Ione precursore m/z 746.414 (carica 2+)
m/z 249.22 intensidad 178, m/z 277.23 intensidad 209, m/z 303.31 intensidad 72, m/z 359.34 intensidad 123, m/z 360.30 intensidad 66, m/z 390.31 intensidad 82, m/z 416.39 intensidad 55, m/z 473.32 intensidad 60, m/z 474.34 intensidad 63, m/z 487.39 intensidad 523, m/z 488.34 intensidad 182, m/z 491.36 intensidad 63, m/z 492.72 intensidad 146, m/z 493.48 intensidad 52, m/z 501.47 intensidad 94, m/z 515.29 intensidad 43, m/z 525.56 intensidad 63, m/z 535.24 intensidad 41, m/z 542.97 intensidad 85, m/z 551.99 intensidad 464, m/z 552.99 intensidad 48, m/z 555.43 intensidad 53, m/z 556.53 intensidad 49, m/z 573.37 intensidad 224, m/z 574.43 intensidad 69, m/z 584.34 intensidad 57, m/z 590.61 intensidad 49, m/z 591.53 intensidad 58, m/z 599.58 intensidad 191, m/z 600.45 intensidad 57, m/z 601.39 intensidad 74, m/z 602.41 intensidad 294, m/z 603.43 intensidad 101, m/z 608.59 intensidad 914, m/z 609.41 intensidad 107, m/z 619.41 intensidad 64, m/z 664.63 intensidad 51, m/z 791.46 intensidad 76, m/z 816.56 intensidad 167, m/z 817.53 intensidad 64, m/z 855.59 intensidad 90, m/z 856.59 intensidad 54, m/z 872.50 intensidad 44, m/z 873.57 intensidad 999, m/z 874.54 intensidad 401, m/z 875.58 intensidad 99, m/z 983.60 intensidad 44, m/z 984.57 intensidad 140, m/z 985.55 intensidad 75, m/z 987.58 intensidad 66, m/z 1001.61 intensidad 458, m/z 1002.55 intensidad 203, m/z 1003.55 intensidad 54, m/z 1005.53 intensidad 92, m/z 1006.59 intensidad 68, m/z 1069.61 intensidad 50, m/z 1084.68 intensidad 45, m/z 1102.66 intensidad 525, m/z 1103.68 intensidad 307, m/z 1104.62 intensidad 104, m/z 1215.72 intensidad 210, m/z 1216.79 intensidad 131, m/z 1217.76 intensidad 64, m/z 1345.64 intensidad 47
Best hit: IYLTQGDVDAIRK
How sure: secure, 99%
Formula: C66H110N18O21; Explained intensity: 82%; Backbone bonds with an ion: 10 of 12; Protein's organism: Bdellovibrio bacteriovorus; Precursor neutral mass: 1490.813 Da; Order not shown by the fragments: I1-Y2, V8-D9
Ion assignments: 303.31 y(2); 416.39 y(3); 487.39 y(4); 816.56 y(7); 873.57 y(8); 1001.61 y(9); 501.47 y(9)++; 1102.66 y(10); 551.99 y(10)++; 1215.72 y(11); 608.59 y(11)++; 277.23 b(2); 390.31 b(3); 491.36 b(4); 619.41 b(5); 791.46 b(7); 1005.53 b(9); 1345.64 b(12); 584.34 y(5)-H2O; 855.59 y(8)-H2O; 983.60 y(9)-H2O; 984.57 y(9)-NH3; 1084.68 y(10)-H2O; 542.97 y(10)-H2O++; 599.58 y(11)-H2O++; 473.32 b(4)-H2O; 474.34 b(4)-NH3; 601.39 b(5)-H2O; 872.50 b(8)-H2O; 987.58 b(9)-H2O; 249.22 a(2); 591.53 a(5); 602.41 y(5) or b(5)-NH3; 488.34 y(4) isotope; 817.53 y(7) isotope; 874.54 y(8) isotope; 985.55 y(9)-NH3 isotope; 1002.55 y(9) isotope; 1006.59 b(9) isotope; 1103.68 y(10) isotope; 1216.79 y(11) isotope

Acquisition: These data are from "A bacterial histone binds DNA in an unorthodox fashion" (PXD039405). Experimental condition: organism: Bdellovibrio bacteriovorus; material: cells; extract: sucrose gradient top fraction (soluble cytosolic proteins); method: LTQ Orbitrap Velos, CID, 120 min stepped gradient. Digestion of the proteins employed trypsin. MS2 fragmentation method: CID. Low-resolution MS/MS; allow 0.5 m/z on fragment masses.